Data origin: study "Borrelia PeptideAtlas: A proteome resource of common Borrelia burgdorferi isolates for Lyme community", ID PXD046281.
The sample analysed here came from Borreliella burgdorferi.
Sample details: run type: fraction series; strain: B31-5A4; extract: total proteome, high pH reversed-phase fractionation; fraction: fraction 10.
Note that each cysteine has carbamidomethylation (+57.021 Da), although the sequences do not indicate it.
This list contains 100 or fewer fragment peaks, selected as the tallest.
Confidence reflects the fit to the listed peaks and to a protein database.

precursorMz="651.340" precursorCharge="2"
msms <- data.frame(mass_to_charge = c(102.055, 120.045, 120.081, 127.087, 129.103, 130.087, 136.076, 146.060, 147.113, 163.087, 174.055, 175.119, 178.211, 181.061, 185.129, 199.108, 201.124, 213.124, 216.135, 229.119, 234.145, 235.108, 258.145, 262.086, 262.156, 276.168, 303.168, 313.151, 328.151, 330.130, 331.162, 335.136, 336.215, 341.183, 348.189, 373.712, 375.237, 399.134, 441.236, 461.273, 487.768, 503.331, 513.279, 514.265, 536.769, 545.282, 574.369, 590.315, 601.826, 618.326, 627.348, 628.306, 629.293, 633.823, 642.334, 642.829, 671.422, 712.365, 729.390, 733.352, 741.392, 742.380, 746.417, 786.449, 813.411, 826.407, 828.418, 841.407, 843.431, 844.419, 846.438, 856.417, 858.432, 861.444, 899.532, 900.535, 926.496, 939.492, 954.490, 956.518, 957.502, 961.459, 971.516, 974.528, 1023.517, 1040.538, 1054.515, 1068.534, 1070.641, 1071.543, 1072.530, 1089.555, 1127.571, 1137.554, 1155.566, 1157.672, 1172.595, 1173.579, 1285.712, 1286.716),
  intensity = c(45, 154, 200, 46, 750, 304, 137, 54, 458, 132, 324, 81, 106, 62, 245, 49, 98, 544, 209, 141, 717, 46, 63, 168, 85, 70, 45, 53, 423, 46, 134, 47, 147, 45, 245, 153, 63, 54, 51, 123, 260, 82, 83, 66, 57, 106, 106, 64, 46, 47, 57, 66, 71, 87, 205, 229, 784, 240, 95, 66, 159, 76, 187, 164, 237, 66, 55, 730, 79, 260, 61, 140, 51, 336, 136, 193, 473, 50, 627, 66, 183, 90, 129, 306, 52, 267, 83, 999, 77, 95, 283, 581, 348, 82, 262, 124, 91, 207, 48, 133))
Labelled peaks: 120.081 -> F immonium, 129.103 -> y1-H2O, 130.087 -> y1-NH3, 136.076 -> Y immonium, 147.113 -> y1, 199.108 -> b2-NH3, 216.135 -> b2, 234.145 -> y2, 331.162 -> y3-NH3, 348.189 -> y3, 461.273 -> y4, 642.334 -> precursor-H2O++, 642.829 -> precursor-NH3++, 813.411 -> a7, 841.407 -> b7, 926.496 -> a8, 954.490 -> b8, 1040.538 -> a9, 1068.534 -> b9, 1127.571 -> a10, 1137.554 -> b10-H2O, 1155.566 -> b10
Best hit: SKYFSN[Deamidated]LINSK
Conf.: 98%
Elemental formula: C59H92N14O19
Calculated mass: 1300.6663 Da
Bonds covered: 5 of 10